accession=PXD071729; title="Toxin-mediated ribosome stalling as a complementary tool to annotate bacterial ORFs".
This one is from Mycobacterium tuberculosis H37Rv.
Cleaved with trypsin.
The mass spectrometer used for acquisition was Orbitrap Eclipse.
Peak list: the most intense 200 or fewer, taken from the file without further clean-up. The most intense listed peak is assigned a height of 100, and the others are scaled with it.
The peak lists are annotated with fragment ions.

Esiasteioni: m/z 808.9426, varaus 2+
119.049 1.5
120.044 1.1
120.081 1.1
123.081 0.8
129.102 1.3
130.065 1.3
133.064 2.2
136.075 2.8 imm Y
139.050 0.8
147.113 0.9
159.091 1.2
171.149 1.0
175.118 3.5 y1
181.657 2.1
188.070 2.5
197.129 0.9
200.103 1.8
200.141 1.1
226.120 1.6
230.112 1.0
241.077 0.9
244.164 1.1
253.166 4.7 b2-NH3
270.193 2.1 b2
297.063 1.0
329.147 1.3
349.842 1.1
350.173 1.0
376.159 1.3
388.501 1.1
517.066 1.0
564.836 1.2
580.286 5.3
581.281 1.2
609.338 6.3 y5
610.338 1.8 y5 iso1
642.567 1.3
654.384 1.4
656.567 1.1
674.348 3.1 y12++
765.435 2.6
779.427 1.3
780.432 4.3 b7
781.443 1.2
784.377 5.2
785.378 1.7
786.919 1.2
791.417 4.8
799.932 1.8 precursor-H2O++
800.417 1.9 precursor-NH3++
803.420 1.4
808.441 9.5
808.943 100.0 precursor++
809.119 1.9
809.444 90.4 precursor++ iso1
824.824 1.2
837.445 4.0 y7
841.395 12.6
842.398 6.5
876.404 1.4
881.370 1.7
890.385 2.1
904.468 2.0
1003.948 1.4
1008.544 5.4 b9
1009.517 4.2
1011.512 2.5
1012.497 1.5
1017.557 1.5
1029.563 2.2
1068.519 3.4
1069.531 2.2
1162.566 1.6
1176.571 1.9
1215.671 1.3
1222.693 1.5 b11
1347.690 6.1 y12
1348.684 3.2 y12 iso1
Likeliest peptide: LRPQLGDLDTIGYR, probability 90%
Precursor error: +1.5 ppm; Explained intensity: 66%; Cleavages seen: 5 of 13; Protein match: Probable acyl-CoA dehydrogenase FadE8 (fadE8, I6X9J0); Protein positions: 467-480; Organism: Mycobacterium tuberculosis; Stretches of unproven order: L1-R2, P3-D7, L8-D9, T10-I11, G12-Y13